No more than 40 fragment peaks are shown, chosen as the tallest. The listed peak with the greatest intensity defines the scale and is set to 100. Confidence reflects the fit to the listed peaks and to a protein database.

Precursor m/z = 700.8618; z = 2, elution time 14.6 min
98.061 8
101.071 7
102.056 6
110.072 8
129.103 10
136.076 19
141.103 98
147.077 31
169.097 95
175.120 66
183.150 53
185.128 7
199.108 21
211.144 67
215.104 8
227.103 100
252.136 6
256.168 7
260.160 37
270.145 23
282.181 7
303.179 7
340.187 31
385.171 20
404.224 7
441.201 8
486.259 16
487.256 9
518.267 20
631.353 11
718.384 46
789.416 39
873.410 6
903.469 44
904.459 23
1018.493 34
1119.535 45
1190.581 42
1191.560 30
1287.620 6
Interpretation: LPATDNASLNTQR, 0.99
Molecular formula: C57H97N19O22
Theoretical neutral mass: 1399.7056 Da
Order not fixed by the main ion series: none
Fragment matches: imm. Q (101.071), internal PA-CO (141.103), internal PA (169.097), y1 (175.120), a2 (183.150), b2 (211.144), internal PAT-H2O (252.136), internal PAT (270.145), b3 (282.181), y2 (303.179), internal PATD (385.171), y3 (404.224), y4 (518.267), y5 (631.353), y6 (718.384), y7 (789.416), y8 (903.469), y9 (1018.493), y10 (1119.535), y11 (1190.581), y12 (1287.620)

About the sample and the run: Proteolysis was carried out with trypsin. Fragmentation type: HCD.